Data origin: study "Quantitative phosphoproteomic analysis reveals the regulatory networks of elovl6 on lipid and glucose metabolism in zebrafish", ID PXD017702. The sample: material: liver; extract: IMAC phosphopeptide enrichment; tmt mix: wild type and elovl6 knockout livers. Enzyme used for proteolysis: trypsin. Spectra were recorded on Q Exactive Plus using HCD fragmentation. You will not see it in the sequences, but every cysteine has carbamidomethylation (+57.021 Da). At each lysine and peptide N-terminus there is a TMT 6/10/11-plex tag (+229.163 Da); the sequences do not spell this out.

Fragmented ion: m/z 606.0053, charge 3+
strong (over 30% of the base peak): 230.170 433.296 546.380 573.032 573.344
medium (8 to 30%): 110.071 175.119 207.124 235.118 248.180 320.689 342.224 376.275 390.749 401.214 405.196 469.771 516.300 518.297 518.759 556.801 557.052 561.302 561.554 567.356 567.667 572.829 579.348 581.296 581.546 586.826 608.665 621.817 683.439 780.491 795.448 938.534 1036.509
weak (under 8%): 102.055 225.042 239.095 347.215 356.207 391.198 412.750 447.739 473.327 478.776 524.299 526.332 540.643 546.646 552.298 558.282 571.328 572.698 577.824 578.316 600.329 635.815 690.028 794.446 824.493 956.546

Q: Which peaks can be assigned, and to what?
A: imm H = 110.071, PH-CO internal = 207.124, tag ion = 230.170, PH internal = 235.118, b4-H3PO4++ = 320.689, y4++ = 342.224, b5-H3PO4++ = 356.207, y1+ = 376.275, y5++ = 390.749, b5++ = 405.196, b6-H3PO4++ = 412.750, y2+ = 433.296, b7-H3PO4++ = 469.771, b8-H3PO4++ = 518.297, b7++ = 518.759, b3-H3PO4+ = 526.332, y3+ = 546.380, b8-H2O++ = 558.282, precursor-H3PO4+++ = 573.344, b9-H3PO4++ = 586.826, precursor-NH3+++ = 600.329, b9++ = 635.815, y4+ = 683.439, y5+ = 780.491, b6-H3PO4+ = 824.493, b7-H3PO4+ = 938.534, b7+ = 1036.509

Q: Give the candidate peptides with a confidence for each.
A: RAS(+79.97)NALNPHLGK (prob. 0.99)

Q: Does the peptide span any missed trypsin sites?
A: 1, located after R1.